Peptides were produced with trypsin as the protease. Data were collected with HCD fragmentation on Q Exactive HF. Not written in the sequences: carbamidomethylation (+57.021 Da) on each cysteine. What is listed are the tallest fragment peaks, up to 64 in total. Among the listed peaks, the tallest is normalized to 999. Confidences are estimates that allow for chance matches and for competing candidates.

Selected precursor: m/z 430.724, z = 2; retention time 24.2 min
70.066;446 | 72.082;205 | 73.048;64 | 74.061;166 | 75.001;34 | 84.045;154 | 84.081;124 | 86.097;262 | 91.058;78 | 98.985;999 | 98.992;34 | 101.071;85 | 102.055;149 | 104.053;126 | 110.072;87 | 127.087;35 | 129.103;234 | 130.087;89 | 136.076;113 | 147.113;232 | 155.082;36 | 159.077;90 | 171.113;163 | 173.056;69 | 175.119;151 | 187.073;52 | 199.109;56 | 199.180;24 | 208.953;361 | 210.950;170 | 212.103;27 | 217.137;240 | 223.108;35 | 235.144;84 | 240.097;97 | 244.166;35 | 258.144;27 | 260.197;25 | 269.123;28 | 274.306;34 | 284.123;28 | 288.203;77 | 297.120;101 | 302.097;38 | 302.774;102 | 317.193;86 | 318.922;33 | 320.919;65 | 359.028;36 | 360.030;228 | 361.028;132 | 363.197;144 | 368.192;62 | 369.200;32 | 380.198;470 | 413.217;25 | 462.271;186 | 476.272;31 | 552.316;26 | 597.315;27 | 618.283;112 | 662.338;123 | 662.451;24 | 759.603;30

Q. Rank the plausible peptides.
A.
  TPGELSEK (0.95)

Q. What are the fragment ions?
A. Imm-P at 70.066, a1 at 74.061, Imm-E-H2O at 84.045, Imm-K-NH3 at 84.081, Imm-L/I at 86.097, Imm-E at 102.055, y1-H2O at 129.103, y1-NH3 at 130.087, y1 at 147.113, a2 at 171.113, b2 at 199.109, y2-H2O at 258.144, internal PGE at 284.123, y7++ at 380.198, y4 at 476.272, y6 at 662.338

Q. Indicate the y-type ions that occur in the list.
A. y1, y4, y6 and y7.

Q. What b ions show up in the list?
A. b2.

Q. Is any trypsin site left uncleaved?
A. Zero.